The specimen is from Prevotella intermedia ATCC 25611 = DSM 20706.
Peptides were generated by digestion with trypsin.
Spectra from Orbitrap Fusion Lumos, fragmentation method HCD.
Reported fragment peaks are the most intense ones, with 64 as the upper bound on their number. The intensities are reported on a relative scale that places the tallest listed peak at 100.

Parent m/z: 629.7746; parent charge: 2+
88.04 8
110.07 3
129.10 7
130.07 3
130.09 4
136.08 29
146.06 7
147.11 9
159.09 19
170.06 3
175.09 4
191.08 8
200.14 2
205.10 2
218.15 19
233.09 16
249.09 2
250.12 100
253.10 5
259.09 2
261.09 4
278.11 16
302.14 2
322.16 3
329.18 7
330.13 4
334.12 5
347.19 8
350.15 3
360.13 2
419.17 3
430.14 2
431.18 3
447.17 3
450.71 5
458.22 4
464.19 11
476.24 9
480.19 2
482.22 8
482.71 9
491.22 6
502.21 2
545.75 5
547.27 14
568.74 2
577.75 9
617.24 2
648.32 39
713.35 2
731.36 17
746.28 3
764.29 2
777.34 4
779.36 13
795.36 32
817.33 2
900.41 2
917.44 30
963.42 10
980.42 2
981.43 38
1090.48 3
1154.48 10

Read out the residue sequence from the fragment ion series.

The neutral mass is 1257.535 Da for the 2+ precursor at m/z 629.7746.

From the C-terminus, the y series, with water plus one proton (19.018) as its origin:
y1 147.11: +128.09 = K
y2 218.15: +71.04 = A
y3 347.19: +129.04 = E
y4 476.24: +129.05 = E
y5 547.27: +71.03 = A
y6 648.32: +101.05 = T
y7 795.36: +147.04 = M(+15.99)
y8 981.43: +186.07 = W
Step from the final y ion to the whole peptide (MH+): 277.11 = a gap consistent with N + Y

We read the b series from the N-terminus, starting from a proton (1.007):
b2 278.11: +277.10 = a gap consistent with N + Y
b3 464.19: +186.08 = W

Combined: [277.10 Da]WM[+15.9949]TAEEAK. These steps give only the mass of each gap.

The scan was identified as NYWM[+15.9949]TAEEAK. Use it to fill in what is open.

NY accounts for the 277.10 gap (calc. 277.106).
Its calculated mass is 1257.534 Da, and the precursor gives 1257.535.

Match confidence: very high
Marked peaks: y1-H2O at 129.10, y1-NH3 at 130.09, imm Y at 136.08, y1 at 147.11, imm W at 159.09, y2-H2O at 200.14, y2 at 218.15, int. M[+15.9949]T at 249.09, a2 at 250.12, int. EE at 259.09, b2-NH3 at 261.09, b2 at 278.11, int. TAE at 302.14, int. YW-CO at 322.16, y3-H2O at 329.18, int. AEE at 330.13, int. WM[+15.9949] at 334.12, y3 at 347.19, int. YW at 350.15, int. TAEE at 431.18, b3-NH3 at 447.17, y4-H2O at 458.22, b3 at 464.19, y4 at 476.24, y8-H2O²⁺ at 482.22, y8-NH3²⁺ at 482.71, y8²⁺ at 491.22, y5 at 547.27, y6 at 648.32, y7-CH4SO at 731.36, y7-H2O at 777.34, y7 at 795.36, y8-CH4SO at 917.44, y8-H2O at 963.42, y8 at 981.43